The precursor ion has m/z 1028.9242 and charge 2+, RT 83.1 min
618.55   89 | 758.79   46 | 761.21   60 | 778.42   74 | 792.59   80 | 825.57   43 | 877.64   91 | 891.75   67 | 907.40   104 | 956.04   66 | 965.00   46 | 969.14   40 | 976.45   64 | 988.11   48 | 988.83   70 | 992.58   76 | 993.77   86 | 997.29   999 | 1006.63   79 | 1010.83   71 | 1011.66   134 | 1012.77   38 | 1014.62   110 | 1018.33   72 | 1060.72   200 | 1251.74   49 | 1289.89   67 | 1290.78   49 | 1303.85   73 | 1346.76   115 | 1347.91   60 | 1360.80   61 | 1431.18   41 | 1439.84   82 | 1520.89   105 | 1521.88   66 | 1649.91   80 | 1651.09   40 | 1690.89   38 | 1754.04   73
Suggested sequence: M(ox)PYEC(pam)GPSLDVC(cam)AQDER (confidence 0.75); else MP(ox)YEC(pam)GPSLDVC(cam)AQDER (confidence 0.10)
The fragments leave the site open.
Protein's organism: Homo sapiens; Measured neutral mass: 2055.834 Da
Peak identities for the first candidate:
mz,ion
618.55,y5
761.21,y13(2+)
778.42,y6
825.57,y14(2+)
877.64,y7
992.58,y8
1251.74,a11
1289.89,y11
1290.78,y11+i
1346.76,y12
1347.91,y12+i
1439.84,b12
1520.89,y13
1521.88,y13+i
1649.91,y14
1651.09,y14+i
1754.04,b15

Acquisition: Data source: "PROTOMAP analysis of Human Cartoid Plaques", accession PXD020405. The sample derives from Homo sapiens. Peptides were generated by digestion with trypsin. Frag. method: CID. The fragment scans are low resolution (about ±0.5 m/z).